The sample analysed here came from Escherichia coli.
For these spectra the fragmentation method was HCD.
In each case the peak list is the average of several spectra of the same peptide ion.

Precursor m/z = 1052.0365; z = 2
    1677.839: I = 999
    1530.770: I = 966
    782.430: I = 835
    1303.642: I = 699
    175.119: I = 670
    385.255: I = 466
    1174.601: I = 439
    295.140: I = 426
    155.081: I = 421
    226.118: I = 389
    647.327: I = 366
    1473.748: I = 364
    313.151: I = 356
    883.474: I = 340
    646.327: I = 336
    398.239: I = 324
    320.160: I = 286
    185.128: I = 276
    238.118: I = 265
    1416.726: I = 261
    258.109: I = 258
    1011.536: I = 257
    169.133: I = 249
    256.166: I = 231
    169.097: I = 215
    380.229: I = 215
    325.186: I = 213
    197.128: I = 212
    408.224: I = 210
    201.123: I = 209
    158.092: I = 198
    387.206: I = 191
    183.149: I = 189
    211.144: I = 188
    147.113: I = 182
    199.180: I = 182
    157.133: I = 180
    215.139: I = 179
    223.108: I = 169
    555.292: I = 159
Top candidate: GPASIFGGIEYQTPWNPLR, probability 0.99
PTMs: none | Monoisotopic mass: 2102.0585 Da | Intensity explained: 70% | Order not fixed by the main ion series: G1-P2, P14-N16, P17-L18
Marked peaks:
y14+: 1677.839
y13+: 1530.770
y6+: 782.430
y10+: 1303.642
y1+: 175.119
y3+: 385.255
y9+: 1174.601
b4-H2O+: 295.140
b2+: 155.081
b3+: 226.118
y12+: 1473.748
b4+: 313.151
y7+: 883.474
y11+: 1416.726
y8+: 1011.536
internal-PA: 169.097
internal-NPL: 325.186
b5-H2O+: 408.224
internal-SI: 201.123
y1-NH3+: 158.092
internal-PL-CO: 183.149
internal-PL: 211.144
b6-H2O+: 555.292